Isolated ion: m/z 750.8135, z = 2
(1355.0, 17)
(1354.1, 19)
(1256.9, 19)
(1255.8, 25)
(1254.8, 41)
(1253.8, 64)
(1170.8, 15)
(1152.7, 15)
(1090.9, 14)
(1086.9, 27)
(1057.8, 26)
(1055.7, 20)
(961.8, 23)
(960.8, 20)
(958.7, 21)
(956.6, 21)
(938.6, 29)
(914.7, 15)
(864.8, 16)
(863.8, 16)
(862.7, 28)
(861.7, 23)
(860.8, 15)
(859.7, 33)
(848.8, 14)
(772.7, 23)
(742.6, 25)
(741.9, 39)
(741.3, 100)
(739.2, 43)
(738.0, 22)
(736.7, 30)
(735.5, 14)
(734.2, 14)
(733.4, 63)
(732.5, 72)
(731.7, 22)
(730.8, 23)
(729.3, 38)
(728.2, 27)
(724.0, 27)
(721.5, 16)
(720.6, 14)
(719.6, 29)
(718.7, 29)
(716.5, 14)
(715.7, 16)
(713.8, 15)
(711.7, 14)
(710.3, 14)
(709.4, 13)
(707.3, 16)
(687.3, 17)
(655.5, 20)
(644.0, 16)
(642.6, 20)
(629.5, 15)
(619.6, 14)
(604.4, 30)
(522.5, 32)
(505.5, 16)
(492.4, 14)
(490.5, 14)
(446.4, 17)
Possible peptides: {"NSFDVTM[+15.9949]EDPSDK": 0.90}
Mods: oxidation on M7; Theoretical neutral mass: 1499.6086 Da; Intensity explained: 2%; Cleavages seen: 0 of 12; Observed mass: 1499.612 Da; Order taken from the database: N1-K13
Fragment ions:
- 741.9: p-H2O^2+

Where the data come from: Species of origin: Selaginella moellendorffii. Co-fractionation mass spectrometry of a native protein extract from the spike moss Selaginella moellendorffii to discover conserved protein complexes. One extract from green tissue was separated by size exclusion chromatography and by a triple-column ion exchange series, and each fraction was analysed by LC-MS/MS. Conditions of this sample: run type: fraction series; material: green tissue; extract: native protein extract, size exclusion chromatography; fraction: SEC fraction 23. The peptides come from proteins digested with trypsin. Acquisition instrument: Orbitrap Fusion Lumos. The fragment scans are low resolution (about ±0.5 m/z).